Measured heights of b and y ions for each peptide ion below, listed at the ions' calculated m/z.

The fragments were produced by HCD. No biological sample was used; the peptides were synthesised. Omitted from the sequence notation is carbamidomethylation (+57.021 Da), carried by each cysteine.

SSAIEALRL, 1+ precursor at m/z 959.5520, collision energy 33
246.108 54 b3
288.203 12 y2
359.193 38 b4
401.287 12 y3
472.324 100 y4
488.235 27 b5
559.272 47 b6
672.356 17 b7
828.457 55 b8

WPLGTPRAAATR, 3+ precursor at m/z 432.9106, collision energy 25
175.119 2 y1
284.139 1 b2
371.720 2 y7^2
397.223 1 b3
450.754 25 y9^2
507.296 25 y10^2
555.823 100 y11^2

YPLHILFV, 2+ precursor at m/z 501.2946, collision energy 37
118.086 52 y1
256.137 6 b4^2
261.123 13 b2
265.155 76 y2
312.679 5 b5^2
374.207 13 b3
511.266 100 b4
624.350 67 b5
628.382 3 y5
737.434 25 b6
884.503 3 b7

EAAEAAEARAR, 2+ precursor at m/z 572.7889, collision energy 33
175.119 42 y1
201.087 79 b2
246.156 16 y2
272.124 53 b3
337.191 7 y6^2
372.709 87 y7^2
401.167 19 b4
402.257 6 y3
437.230 16 y8^2
472.204 16 b5
472.749 54 y9^2
473.294 35 y4
508.268 100 y10^2
543.241 9 b6
602.337 20 y5
672.284 4 b7
673.374 34 y6
744.411 46 y7
873.454 21 y8
899.422 17 b9
944.491 22 y9
970.459 19 b10

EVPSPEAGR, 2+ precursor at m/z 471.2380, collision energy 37
175.119 6 y1
229.118 4 b2
232.140 2 y2
265.140 44 y5^2
303.178 23 y3
308.656 4 y6^2
357.182 6 y7^2
432.220 15 y4
529.273 100 y5
616.305 41 y6
713.358 68 y7

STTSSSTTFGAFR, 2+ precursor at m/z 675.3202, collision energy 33
175.119 68 y1
189.087 54 b2
322.187 18 y2
450.246 48 y4
581.280 8 y11^2
597.314 50 y5
698.362 52 y6
799.410 64 y7
886.442 87 y8
973.474 100 y9
1060.506 95 y10
1161.553 38 y11

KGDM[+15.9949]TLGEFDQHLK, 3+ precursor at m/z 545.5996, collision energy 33
147.113 56 y1
186.124 7 b2
260.197 24 y2
301.151 21 b3
320.674 8 y5^2
360.173 8 b7^2
394.208 46 y6^2
397.256 32 y3
448.186 15 b4
487.241 23 y8^2
525.314 27 y4
549.234 100 b5
640.341 97 y5
662.318 34 b6
719.339 47 b7
787.410 72 y6
848.382 38 b8
916.452 23 y7
973.474 81 y8

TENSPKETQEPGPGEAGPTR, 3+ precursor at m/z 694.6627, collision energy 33
175.119 3 y1
373.219 5 y3
392.701 55 y8^2
421.212 11 y9^2
430.241 17 y4
432.173 8 b4
469.738 100 y10^2
501.278 26 y5
529.225 2 b5
630.321 11 y6
687.342 22 y7
713.334 28 y14^2
784.395 38 y8
786.363 9 b7
825.908 7 y16^2
841.416 40 y9
887.411 7 b8
938.469 78 y10
1015.469 12 b9
1067.512 5 y11
1144.512 20 b10
1298.586 3 b12
1425.661 2 y14

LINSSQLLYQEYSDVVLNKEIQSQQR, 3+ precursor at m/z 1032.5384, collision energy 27
175.119 1 y1
227.175 3 b2
341.218 2 b3
428.250 2 b4
518.268 1 y4
643.341 3 b6
646.327 1 y5
756.425 2 b7
759.411 1 y6
888.453 2 y7
903.971 2 y15^2
968.492 4 y16^2
1032.521 100 y17^2
1114.053 19 y18^2
1130.591 2 y9
1170.595 17 y19^2
1227.137 8 y20^2
1243.675 2 y10
1291.167 5 y21^2
1334.682 3 y22^2
1342.744 1 y11
1378.198 4 y23^2

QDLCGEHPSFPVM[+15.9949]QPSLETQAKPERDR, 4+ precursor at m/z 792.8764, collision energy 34
175.119 62 y1
244.093 19 b2
290.146 2 y2
357.177 8 b3
446.247 4 y3
509.602 5 y13^3
550.794 9 y9^2
552.288 3 y14^3
586.245 4 b10^2
615.315 7 y10^2
671.857 12 y11^2
672.342 13 y5
715.373 21 y12^2
763.900 100 y13^2
827.929 13 y14^2
840.331 3 b7
865.405 3 b23^3
901.447 18 y15^2
908.419 3 b24^3
950.981 6 y16^2
999.507 12 y17^2
1116.557 3 y19^2
1149.512 4 b20^2
1165.084 8 y20^2

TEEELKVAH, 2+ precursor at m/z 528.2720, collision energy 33
156.077 100 y1
227.114 31 y2
231.098 88 b2
284.184 3 y5^2
326.182 28 y3
360.140 17 b3
413.227 14 y7^2
454.277 28 y4
477.748 14 y8^2
489.183 16 b4
567.361 27 y5
602.267 6 b5
696.404 25 y6
730.362 2 b6
825.446 54 y7
829.430 8 b7
900.467 12 b8
954.489 7 y8

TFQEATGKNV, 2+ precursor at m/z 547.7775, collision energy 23
118.086 9 y1
232.129 34 y2
249.123 76 b2
295.169 1 y6^2
360.224 8 y3
377.182 32 b3
417.246 36 y4
423.719 81 y8^2
432.217 5 b8^2
489.238 41 b9^2
497.254 19 y9^2
506.225 27 b4
518.293 49 y5
577.262 21 b5
589.330 56 y6
678.309 16 b6
718.373 73 y7
735.331 7 b7
846.432 100 y8
863.426 27 b8
977.469 19 b9
993.500 3 y9